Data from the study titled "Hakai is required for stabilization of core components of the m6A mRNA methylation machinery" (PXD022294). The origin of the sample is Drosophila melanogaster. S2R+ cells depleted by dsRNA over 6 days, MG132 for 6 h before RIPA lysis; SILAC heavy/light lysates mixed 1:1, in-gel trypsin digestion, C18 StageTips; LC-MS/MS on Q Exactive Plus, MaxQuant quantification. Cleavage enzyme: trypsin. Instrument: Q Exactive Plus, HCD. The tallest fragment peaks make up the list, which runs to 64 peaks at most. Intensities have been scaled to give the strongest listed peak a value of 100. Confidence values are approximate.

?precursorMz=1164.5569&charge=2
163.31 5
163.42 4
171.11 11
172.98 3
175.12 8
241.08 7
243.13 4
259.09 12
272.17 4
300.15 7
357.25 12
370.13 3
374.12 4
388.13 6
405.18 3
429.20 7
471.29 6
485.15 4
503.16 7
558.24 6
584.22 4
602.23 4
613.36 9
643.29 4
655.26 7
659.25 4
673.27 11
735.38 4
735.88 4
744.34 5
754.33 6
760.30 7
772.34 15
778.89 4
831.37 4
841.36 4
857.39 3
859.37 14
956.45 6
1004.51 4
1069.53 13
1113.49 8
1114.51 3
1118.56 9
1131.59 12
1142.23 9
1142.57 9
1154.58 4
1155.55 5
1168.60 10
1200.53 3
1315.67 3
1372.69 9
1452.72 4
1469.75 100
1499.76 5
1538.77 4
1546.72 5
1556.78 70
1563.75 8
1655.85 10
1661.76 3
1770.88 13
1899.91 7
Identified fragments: 357.25 = y3; 471.29 = y4; 613.36 = y6; 956.45 = y8; 1069.53 = y9; 1168.60 = y10; 1315.67 = y11; 1372.69 = y12; 1469.75 = y13; 735.38 = y13++; 1556.78 = y14; 778.89 = y14++; 1655.85 = y15; 1770.88 = y16; 1899.91 = y17; 171.11 = b2; 300.15 = b3; 429.20 = b4; 558.24 = b5; 673.27 = b6; 772.34 = b7; 859.37 = b8; 1452.72 = y13-NH3; 1538.77 = y14-H2O; 655.26 = b6-H2O; 754.33 = b7-H2O; 841.36 = b8-H2O; 744.34 = a7; 831.37 = a8; 1155.55 = p-H2O++; 241.08 = int(EE-H2O); 243.13 = int(IE); 259.09 = int(EE); 370.13 = int(EEE-H2O); 374.12 = int(EED); 388.13 = int(EEE); 503.16 = int(EEED); 735.88 = y13++ isotope
Hits:
#1 GIEEEDVSPGFVLC[Nethylmaleimide]DAANPIK, 99%
Mods: N-ethylmaleimide on C14
Intensity explained: 75%
Cleavages seen: 15 of 20
Protein: Elongation factor 1 alpha-like factor (eRF3, P91944)
Protein positions: 491-511
Observed mass: 2327.099 Da
Order not shown by the fragments: G1-I2, C14-D15, P19-K21